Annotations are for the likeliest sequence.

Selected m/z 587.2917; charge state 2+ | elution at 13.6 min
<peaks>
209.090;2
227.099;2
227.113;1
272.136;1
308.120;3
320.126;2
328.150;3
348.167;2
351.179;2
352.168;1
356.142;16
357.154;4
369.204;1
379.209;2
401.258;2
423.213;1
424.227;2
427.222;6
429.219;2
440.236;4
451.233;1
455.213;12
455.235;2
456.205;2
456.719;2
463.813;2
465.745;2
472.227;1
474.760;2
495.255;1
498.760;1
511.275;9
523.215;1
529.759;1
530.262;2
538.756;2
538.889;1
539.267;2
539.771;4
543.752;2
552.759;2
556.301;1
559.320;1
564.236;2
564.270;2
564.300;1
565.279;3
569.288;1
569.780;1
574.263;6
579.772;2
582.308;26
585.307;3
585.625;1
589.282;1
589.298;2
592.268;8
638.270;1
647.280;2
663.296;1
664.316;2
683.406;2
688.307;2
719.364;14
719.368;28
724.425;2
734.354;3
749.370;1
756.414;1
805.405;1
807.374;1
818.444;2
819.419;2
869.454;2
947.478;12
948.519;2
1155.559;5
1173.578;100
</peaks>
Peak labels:
ion	m/z
y3	369.204
y4	440.236
y5	511.275
y6	582.308
y7	719.368
y8	818.444
y9	947.478
y10++	538.756
b2	227.099
b3	356.142
b4	455.213
b5	592.268
b7	734.354
y3-NH3	352.168
y4-NH3	423.213
y6-NH3	565.279
y10-H2O++	529.759
y10-NH3++	530.262
b2-H2O	209.090
b5-H2O	574.263
a3	328.150
precursor	1173.578
int HAAA	351.179
int VHAA	379.209
Rank 1: PEEVHAAAHGR
P(correct): 0.99
Could also be: n/a
Formula: C49H76N18O16
Precursor mass error: +0.2 ppm
Share of listed intensity explained: 69%
Cleavages seen: 8 of 10
Observed mass: 1172.569 Da
Termini: one end was not made by the enzyme
Order taken from the database: H9-R11

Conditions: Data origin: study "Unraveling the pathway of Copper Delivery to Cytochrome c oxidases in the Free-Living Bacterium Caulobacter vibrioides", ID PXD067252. The biological source of the sample is Caulobacter vibrioides NA1000. Sample details: strain: NA1000; material: whole cells. The digesting enzyme was trypsin. Mass spectrometer: timsTOF Pro.